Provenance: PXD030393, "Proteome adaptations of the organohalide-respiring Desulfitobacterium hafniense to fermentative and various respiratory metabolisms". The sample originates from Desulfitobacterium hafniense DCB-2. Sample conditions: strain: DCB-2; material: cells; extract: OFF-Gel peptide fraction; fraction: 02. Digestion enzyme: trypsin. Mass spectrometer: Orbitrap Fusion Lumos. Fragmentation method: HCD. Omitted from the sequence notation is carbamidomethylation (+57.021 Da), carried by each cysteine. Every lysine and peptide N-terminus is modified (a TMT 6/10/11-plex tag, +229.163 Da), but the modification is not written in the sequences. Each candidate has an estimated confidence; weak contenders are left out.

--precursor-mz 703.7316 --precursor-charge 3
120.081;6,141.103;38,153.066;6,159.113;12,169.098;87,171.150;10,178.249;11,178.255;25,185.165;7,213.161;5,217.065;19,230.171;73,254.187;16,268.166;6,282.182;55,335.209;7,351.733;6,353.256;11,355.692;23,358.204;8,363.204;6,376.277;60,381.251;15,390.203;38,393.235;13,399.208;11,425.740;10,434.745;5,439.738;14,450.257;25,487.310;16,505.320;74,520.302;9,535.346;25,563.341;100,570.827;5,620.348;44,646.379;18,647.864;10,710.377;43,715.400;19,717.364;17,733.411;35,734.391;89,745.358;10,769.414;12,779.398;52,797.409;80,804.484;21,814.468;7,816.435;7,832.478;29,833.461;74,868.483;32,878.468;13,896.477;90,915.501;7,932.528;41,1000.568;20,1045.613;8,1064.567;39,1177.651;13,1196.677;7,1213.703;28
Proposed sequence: YGIM[+15.9949]SVPAIVVNDEK (99%)
Mods: oxidation on M4
Calculated mass: 2108.1593 Da
Mass error: +6.5 ppm
Share of listed intensity explained: 81%
Bonds covered: 13 of 14
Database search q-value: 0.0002
Protein: Alkyl hydroperoxide reductase F subunit (Dhaf_0477, B8FTZ5)
Residues: 524-538
Precursor neutral mass: 2108.173 Da
Fragment annotation: {"141.10": "internal-PA-28", "169.10": "internal-PA", "185.17": "internal-IV-28", "213.16": "internal-IV", "230.17": "whole tag", "268.17": "internal-VPA", "282.18": "internal-PAI", "376.28": "y1", "381.25": "internal-VPAI", "393.24": "b1", "450.26": "b2", "487.31": "y2-18", "505.32": "y2", "535.35": "a3", "563.34": "b3", "620.35": "y3", "646.38": "b4-64", "710.38": "b4", "717.36": "y4-17", "733.41": "b5-64", "734.39": "y4", "769.41": "a5", "779.40": "b5-18", "797.41": "b5", "816.44": "y5-17", "832.48": "b6-64", "833.46": "y5", "868.48": "a6", "878.47": "b6-18", "896.48": "b6", "915.50": "y6-17", "932.53": "y6", "1000.57": "b8-64", "1045.61": "y7", "1064.57": "b8", "1177.65": "b9", "1196.68": "y9-17", "1213.70": "y9"}